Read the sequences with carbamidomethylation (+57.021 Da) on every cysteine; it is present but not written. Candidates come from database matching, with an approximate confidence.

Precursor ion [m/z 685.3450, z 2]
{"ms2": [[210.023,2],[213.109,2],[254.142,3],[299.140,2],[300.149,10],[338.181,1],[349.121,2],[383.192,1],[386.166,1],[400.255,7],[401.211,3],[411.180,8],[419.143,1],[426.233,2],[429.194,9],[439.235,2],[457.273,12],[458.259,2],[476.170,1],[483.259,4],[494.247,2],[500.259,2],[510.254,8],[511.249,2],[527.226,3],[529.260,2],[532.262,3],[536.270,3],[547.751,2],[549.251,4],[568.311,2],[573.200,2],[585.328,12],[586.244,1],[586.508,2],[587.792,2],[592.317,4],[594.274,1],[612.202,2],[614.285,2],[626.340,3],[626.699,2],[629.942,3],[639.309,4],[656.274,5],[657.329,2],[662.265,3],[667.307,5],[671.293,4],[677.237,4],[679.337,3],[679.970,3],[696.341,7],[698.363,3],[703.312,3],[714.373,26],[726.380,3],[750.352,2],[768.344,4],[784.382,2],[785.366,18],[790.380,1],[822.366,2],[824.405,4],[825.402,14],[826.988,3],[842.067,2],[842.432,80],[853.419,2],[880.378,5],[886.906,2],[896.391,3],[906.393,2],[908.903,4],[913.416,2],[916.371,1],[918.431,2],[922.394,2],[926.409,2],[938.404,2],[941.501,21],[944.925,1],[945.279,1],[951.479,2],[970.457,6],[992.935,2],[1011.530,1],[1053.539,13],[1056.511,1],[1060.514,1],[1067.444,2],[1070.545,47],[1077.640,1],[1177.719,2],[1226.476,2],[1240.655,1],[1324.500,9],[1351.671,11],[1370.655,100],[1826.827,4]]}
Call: EGIEVQEQGPGVK
Reliability: 0.99
Competing matches: none close
Modifications: none | Elemental formula: C58H96N16O22 | Theoretical neutral mass: 1368.6885 Da | Share of listed intensity explained: 47% | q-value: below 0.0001 | Source protein: Adenosine deaminase domain-containing protein (PDIGIT_LOCUS14183, A0A9W4URU7) | Protein positions: 665-677 | Protein's organism: Periconia digitata | Observed mass: 1368.675 Da
Peaks accounted for:
386.166 internal QEQ
400.255 y4+
411.180 b4-H2O+
429.194 b4+
457.273 y5+
510.254 b5-H2O+
568.311 y6-NH3+
585.328 y6+
592.317 y11++
639.309 b6-NH3+
714.373 y7+
768.344 b7-NH3+
785.366 b7+
825.402 y8-NH3+
842.432 y8+
896.391 b8-NH3+
913.416 b8+
941.501 y9+
970.457 b9+
1070.545 y10+
1240.655 y12+

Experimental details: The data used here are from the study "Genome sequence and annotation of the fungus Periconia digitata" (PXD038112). This sample is of Periconia digitata origin. Sample details: strain: Y3 (CNCM I-4278); material: mycelium. Peptides were produced with trypsin as the protease. Spectra from timsTOF Pro.